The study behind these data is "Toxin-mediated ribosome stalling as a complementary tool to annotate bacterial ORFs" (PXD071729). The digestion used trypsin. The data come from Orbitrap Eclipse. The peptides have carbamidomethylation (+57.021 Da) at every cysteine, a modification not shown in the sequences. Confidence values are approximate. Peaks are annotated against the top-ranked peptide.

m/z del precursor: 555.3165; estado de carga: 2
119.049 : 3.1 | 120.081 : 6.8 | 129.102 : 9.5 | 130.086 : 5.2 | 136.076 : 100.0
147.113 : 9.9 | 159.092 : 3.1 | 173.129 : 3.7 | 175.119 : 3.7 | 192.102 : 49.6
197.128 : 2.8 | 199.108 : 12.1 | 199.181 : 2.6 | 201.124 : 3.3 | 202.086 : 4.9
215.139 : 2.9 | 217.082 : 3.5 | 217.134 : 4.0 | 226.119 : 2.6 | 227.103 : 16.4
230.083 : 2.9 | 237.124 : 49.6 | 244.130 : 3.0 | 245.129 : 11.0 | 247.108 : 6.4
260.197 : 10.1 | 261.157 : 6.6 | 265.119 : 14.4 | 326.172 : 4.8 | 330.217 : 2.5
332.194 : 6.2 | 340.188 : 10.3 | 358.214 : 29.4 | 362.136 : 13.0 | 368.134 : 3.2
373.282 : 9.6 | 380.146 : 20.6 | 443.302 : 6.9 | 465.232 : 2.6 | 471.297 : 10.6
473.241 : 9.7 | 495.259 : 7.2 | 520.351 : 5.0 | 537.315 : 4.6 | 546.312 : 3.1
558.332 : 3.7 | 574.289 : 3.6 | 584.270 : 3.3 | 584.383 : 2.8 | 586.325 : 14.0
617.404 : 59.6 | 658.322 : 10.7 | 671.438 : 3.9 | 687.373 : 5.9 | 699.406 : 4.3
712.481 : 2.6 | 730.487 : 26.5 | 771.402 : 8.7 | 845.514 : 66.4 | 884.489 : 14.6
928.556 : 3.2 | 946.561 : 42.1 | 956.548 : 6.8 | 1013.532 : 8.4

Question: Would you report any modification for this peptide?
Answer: No modifications to list.

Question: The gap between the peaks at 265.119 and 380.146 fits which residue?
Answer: The gap amounts to 115.027; the matching residue is aspartate (D) at residue mass 115.027.

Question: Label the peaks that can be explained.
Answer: 147.113 [y1], 260.197 [y2], 373.282 [y3], 520.351 [y4], 617.404 [y5], 730.487 [y6], 845.514 [y7], 946.561 [y8], 265.119 [b2], 380.146 [b3], 129.102 [y1-H2O], 130.086 [y1-NH3], 928.556 [y8-H2O], 247.108 [b2-H2O], 362.136 [b3-H2O], 237.124 [a2], 546.312 [precursor-H2O^2+], 217.082 [int(TD)], 217.134 [int(PF-CO)], 245.129 [int(PF)], 326.172 [int(DLP)], 358.214 [int(LPF)], 471.297 [int(LPFL)], 473.241 [int(DLPF)], 120.081 [Imm-F], 136.076 [Imm-Y]

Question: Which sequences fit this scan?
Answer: YTDLPFLIK (confidence 99%)

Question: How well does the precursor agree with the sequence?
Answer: The deviation from the calculated m/z of 555.3157 is +1.4 ppm.

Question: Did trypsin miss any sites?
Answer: Zero missed sites.

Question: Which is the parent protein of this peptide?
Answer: Nitrate reductase alpha subunit (narG, P9WJQ3), residues 344 to 352.

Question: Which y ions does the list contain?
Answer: y1, y2, y3, y4, y5, y6, y7 and y8.